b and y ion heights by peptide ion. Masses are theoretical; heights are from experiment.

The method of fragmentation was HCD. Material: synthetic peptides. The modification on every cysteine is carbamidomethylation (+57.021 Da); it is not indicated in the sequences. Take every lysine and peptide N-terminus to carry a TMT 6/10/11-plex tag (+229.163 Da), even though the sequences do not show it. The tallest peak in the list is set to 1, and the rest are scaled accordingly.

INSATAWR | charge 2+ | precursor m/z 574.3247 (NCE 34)
175.119[1.00] y1
343.254[0.40] b1
361.198[0.07] y2
432.235[0.07] y3
457.297[0.14] b2
533.283[0.06] y4
544.329[0.17] b3
604.320[0.10] y5
615.366[0.29] b4
691.352[0.12] y6
716.414[0.46] b5
787.451[0.94] b6
805.395[0.59] y7
973.530[0.23] b7

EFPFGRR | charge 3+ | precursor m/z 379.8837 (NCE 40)
175.119[0.53] y1
194.624[0.02] y3^2+
268.159[0.01] y4^2+
316.685[0.16] y5^2+
331.220[0.43] y2
359.213[1.00] b1
388.242[0.05] y3
390.219[0.06] y6^2+
506.281[0.43] b2
535.310[0.04] y4
632.363[0.05] y5

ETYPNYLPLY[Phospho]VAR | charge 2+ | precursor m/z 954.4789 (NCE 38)
175.119[0.54] y1
246.156[0.17] y2
345.224[0.09] y3
359.213[0.80] b1
399.699[0.02] y6^2+
460.260[1.00] b2
588.254[0.06] y4
623.324[0.86] b3
720.377[0.04] b4
798.391[0.83] y6
834.419[0.31] b5
911.475[0.24] y7
997.483[0.51] b6
1074.538[0.15] y8
1110.567[0.44] b7
1188.581[0.12] y9
1285.634[0.58] y10
1320.704[0.03] b9
1448.697[0.09] y11
1549.745[0.10] y12

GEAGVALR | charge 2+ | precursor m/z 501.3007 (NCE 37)
175.119[1.00] y1
287.192[0.05] b1
288.203[0.07] y2
358.208[0.02] y7^2+
416.234[0.15] b2
487.271[0.05] b3
515.330[0.02] y5
544.293[0.34] b4
586.367[0.12] y6
643.361[0.37] b5
714.398[0.39] b6
715.410[0.98] y7